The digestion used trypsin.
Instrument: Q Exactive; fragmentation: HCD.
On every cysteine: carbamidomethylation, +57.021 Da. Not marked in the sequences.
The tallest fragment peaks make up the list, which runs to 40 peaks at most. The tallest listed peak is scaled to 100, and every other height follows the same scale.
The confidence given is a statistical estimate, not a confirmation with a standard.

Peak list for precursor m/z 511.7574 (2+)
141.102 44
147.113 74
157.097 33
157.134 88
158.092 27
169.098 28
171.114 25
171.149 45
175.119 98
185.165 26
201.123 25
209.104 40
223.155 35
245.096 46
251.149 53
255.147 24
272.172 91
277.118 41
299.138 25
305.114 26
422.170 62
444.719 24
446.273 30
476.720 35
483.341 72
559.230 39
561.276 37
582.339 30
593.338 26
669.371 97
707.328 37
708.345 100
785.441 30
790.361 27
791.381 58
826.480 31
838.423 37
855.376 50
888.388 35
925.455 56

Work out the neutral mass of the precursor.
The calculation (m/z − 1.00728) × 2 returns 1021.500 Da.

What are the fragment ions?
- 175.119: y1 +R
- 593.338: y5
- 838.423: y7 +NM
- 925.455: y8 +S
- 299.138: b3 +PSN
- 158.092: y1-NH3
- 157.097: a2

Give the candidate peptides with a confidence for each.
PSNMTGFLR [secure, 99%]